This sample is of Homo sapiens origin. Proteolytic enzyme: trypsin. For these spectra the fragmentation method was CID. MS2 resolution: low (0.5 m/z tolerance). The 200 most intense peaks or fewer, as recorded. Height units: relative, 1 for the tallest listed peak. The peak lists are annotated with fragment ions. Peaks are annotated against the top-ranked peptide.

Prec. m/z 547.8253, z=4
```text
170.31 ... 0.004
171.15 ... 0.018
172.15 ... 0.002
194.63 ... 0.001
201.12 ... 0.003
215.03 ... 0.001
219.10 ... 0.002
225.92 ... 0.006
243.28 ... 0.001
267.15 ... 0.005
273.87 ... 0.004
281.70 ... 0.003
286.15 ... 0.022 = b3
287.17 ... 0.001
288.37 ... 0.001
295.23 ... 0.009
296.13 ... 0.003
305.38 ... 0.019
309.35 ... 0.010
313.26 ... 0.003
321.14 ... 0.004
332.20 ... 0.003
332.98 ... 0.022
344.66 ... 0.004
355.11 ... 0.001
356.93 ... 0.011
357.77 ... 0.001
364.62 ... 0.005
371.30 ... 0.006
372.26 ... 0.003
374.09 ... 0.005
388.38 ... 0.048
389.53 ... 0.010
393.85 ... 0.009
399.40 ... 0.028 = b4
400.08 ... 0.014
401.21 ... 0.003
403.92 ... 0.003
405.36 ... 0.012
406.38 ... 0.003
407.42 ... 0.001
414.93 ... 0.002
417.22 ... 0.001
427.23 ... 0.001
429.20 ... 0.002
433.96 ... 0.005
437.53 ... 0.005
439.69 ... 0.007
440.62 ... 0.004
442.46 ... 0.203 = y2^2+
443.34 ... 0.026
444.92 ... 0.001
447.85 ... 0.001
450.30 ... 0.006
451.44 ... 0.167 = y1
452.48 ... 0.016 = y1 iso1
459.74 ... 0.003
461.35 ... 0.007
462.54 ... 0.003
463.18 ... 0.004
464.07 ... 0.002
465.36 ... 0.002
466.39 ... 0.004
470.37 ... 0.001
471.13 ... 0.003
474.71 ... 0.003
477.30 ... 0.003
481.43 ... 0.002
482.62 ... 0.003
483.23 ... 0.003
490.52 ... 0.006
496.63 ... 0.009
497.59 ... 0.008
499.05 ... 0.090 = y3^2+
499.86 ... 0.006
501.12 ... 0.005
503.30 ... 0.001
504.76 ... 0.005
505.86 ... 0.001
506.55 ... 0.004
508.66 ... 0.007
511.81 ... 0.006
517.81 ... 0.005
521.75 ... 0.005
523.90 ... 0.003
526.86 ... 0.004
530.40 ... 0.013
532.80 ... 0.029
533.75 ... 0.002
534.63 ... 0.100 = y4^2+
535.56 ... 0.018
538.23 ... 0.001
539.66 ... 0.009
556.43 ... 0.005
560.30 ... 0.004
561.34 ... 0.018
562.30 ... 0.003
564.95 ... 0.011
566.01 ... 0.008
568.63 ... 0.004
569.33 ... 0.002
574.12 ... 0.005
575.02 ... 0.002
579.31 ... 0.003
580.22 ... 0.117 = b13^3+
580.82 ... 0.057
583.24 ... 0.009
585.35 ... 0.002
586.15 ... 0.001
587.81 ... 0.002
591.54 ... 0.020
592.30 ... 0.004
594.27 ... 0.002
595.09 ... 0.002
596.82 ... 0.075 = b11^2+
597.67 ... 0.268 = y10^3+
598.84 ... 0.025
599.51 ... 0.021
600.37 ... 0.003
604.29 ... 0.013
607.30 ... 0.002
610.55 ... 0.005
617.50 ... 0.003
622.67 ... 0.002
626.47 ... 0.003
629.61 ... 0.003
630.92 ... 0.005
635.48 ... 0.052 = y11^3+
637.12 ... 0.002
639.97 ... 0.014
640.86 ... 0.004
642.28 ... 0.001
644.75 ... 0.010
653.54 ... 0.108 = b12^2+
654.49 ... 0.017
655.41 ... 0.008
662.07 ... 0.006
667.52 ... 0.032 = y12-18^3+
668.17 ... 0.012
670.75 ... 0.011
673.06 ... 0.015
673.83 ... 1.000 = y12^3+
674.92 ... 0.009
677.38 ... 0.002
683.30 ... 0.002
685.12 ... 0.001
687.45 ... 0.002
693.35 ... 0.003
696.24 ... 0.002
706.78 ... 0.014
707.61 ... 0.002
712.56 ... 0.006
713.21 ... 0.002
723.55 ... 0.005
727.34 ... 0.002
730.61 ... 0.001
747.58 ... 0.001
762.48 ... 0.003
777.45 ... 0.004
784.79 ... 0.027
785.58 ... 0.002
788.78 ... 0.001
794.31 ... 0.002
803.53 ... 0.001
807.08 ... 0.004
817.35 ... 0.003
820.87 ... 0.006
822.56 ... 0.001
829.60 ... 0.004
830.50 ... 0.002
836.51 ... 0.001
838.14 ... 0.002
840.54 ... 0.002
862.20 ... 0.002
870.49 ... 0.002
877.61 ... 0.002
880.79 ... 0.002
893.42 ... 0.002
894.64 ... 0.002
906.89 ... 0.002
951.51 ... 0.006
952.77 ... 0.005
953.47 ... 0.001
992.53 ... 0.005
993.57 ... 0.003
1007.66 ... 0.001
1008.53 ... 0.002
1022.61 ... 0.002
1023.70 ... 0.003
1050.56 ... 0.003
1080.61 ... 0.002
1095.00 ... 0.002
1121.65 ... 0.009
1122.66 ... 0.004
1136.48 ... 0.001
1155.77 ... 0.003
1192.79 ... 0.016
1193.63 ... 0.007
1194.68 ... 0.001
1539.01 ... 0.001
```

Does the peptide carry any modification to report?
Yes, a TMTpro tag on K13 and a TMTpro tag on K14.

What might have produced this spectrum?
AVDIPHMDIEALK[+304.2071]K[+304.2071]
Assignment confidence: 99%
Also possible: nothing close

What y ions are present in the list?
y1, y2, y3, y4, y10, y11 and y12.

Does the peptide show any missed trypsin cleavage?
1 (after K13).

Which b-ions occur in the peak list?
b3, b4, b11, b12 and b13.